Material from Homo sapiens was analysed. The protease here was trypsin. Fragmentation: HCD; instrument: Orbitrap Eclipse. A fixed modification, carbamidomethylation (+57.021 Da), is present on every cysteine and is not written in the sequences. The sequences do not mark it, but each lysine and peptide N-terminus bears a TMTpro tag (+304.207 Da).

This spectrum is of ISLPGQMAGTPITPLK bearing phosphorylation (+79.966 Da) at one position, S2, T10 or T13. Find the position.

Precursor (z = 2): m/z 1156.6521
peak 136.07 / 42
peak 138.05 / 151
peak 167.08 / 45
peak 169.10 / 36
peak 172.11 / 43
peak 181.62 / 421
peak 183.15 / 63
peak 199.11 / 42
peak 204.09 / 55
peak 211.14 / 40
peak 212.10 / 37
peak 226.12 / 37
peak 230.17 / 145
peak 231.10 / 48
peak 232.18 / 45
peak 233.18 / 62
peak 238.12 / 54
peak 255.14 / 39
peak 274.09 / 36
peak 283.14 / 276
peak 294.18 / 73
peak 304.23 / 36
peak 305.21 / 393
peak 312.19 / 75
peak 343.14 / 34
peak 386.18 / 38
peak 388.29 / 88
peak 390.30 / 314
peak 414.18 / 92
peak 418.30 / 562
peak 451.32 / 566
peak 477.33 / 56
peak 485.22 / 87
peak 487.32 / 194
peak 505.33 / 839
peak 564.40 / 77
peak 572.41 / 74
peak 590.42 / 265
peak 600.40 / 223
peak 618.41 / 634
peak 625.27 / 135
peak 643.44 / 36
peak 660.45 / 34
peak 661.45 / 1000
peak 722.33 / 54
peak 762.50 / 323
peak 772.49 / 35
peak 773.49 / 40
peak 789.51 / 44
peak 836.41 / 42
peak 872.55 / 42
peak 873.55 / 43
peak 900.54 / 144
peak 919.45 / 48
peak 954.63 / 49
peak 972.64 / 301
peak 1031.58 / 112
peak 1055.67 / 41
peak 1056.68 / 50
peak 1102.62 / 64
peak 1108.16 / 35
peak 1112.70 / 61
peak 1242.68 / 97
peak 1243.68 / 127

The modification is on T10: ISLPGQMAGT[Phospho]PITPLK. The assignment to T10 agrees with y4 at 762.50 and y6 at 972.64, while the assignment to T13 does not. A fit to b2 at 505.33, b3 at 618.41 and b6 at 900.54 is obtained with T10 and not with S2.

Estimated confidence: very high
Fragment matches: 183.15 -> internal LP-CO, 199.11 -> internal TP, 211.14 -> internal LP, 283.14 -> internal PGQ, 294.18 -> internal PIT-H2O, 305.21 -> tag ion, 312.19 -> internal PIT, 390.30 -> a1, 414.18 -> internal PGQM, 418.30 -> b1, 451.32 -> y1, 477.33 -> a2, 485.22 -> internal PGQMA, 487.32 -> b2-H2O, 505.33 -> b2, 564.40 -> y2, 590.42 -> a3, 600.40 -> b3-H2O, 618.41 -> b3, 643.44 -> y3-H2O, 661.45 -> y3, 762.50 -> y4, 772.49 -> b5, 872.55 -> a6, 873.55 -> a6 isotope, 900.54 -> b6, 954.63 -> y6-H2O, 972.64 -> y6, 1031.58 -> b7, 1055.67 -> y7-H3PO4, 1056.68 -> y7-H3PO4 isotope, 1102.62 -> b8, 1112.70 -> y8-H3PO4, 1242.68 -> b10-H3PO4, 1243.68 -> b10-H3PO4 isotope